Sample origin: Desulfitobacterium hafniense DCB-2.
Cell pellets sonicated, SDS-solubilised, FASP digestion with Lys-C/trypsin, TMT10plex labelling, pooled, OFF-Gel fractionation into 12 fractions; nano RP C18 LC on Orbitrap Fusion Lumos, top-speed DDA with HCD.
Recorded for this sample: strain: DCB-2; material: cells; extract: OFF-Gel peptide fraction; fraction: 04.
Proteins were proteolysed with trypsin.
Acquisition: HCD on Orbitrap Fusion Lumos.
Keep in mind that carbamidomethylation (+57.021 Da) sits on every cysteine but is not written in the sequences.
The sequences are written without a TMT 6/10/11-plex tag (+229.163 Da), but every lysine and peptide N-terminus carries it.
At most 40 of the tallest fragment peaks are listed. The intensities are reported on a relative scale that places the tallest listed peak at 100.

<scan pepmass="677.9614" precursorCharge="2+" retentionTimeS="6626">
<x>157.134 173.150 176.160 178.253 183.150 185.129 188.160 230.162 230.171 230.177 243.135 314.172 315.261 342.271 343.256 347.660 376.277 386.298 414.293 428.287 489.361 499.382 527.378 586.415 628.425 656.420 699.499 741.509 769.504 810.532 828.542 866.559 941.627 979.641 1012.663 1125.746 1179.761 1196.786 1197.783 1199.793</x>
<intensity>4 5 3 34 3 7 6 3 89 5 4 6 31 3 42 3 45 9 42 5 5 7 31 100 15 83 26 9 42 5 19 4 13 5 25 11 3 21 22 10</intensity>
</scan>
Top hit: IALELPLK
Match confidence: confident, 99%
Alternative assignments: none
PTMs: only the fixed ones
Calculated monoisotopic mass: 1353.9001 Da
Precursor mass error: +6.0 ppm
Share of listed intensity explained: 83%
Bonds covered: 7 of 7
Source protein: Lysine--tRNA ligase (lysS, B8FZE8)
Taxon: Desulfitobacterium hafniense
Precursor neutral mass: 1353.908 Da
Explained peaks: 376.277 (y1), 489.361 (y2), 586.415 (y3), 699.499 (y4), 828.542 (y5), 941.627 (y6), 1012.663 (y7), 343.256 (b1), 414.293 (b2), 527.378 (b3), 656.420 (b4), 769.504 (b5), 866.559 (b6), 979.641 (b7), 810.532 (y5-18), 315.261 (a1), 386.298 (a2), 499.382 (a3), 628.425 (a4), 741.509 (a5), 157.134 (internal-AL-28), 185.129 (internal-AL), 243.135 (internal-LE), 314.172 (internal-ALE), 230.171 (whole tag)